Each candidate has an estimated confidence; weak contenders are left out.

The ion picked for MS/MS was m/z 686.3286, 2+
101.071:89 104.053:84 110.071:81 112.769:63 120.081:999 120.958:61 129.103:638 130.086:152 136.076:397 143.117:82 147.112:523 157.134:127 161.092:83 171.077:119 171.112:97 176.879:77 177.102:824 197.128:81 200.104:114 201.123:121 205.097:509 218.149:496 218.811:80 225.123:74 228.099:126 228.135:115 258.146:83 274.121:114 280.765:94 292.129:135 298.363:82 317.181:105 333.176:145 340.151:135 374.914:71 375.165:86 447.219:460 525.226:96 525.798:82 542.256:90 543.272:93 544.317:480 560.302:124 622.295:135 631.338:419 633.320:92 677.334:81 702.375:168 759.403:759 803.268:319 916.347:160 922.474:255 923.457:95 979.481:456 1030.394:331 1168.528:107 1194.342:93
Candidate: GFSTGYGAAINN(+0.98)AK
Estimated confidence: 99%
Modifications: deamidation on N12
Calculated mass: 1370.6466 Da
Error: -2.9 ppm
Explained intensity: 65%
Bond coverage: 11 of 13
Source protein: All-trans-retinol dehydrogenase [NAD(+)] ADH4 (ADH4, P08319)
Location: 181-194
Fragment matches: 147.11 = y1+ +K | 218.15 = y2+ +A | 333.18 = y3+ +N(+0.98) | 447.22 = y4+ +N | 560.30 = y5+ +I | 631.34 = y6+ +A | 702.38 = y7+ +A | 759.40 = y8+ +G | 979.48 = y10+ +GY | 205.10 = b2+ +GF | 292.13 = b3+ +S | 129.10 = y1-H2O+ | 130.09 = y1-NH3+ | 201.12 = y2-NH3+ | 543.27 = y5-NH3+ | 274.12 = b3-H2O+ | 375.17 = b4-H2O+ | 177.10 = a2+ | 200.10 = internal GAA | 228.14 = internal IN | 120.08 = imm. F | 136.08 = imm. Y

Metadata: The sample was taken from Homo sapiens. Fragmentation was done with HCD.